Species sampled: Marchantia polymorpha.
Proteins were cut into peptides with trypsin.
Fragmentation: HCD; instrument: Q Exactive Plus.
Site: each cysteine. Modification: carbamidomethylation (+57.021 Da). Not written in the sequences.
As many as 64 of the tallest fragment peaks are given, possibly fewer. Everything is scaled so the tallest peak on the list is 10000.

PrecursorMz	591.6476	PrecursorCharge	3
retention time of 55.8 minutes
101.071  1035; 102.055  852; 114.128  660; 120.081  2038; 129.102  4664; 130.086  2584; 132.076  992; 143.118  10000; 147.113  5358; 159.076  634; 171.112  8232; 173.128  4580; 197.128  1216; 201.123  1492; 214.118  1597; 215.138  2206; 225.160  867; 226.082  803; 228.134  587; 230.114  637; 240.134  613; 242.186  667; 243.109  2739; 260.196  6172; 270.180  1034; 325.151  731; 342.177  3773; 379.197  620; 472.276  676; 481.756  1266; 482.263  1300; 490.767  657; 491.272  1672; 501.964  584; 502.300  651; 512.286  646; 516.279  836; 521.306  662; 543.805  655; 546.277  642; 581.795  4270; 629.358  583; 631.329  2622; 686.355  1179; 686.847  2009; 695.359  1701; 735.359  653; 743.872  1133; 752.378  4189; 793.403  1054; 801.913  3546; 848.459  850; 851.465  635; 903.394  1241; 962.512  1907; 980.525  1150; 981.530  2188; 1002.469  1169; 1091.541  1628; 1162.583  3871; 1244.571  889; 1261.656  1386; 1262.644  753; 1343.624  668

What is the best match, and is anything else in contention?
AVVNQVAENGYRPDLK, high, 99%

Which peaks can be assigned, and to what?
101.071: Q immonium, 102.055: E immonium, 129.102: y1-H2O, 130.086: y1-NH3, 143.118: a2, 147.113: y1, 171.112: b2, 214.118: VN internal, 228.134: QV internal, 242.186: a3, 243.109: NQ internal, 260.196: y2, 270.180: b3, 342.177: VNQ internal, 472.276: y4, 481.756: y8++, 512.286: b5, 546.277: y9++, 581.795: y10++, 631.329: y11++, 686.355: y12-H2O++, 686.847: y12-NH3++, 695.359: y12++, 743.872: y13-NH3++, 752.378: y13++, 793.403: y14-NH3++, 801.913: y14++, 848.459: y7, 962.512: y8, 1091.541: y9, 1162.583: y10, 1261.656: y11

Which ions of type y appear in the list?
y1, y2, y4, y7, y8, y9, y10, y11, y12, y13 and y14.

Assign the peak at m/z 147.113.
For m/z 147.113, the assignment is y1: the last residue (K), charge 1+.

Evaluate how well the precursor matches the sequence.
The computed m/z is 591.6478; the error is therefore -0.4 ppm.

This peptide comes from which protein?
Ribosomal eL28/Mak16 domain-containing protein (Mp_1g26940, A0AAF6AUP7), residues 101 to 116 (other genes whose proteins hold it: 1).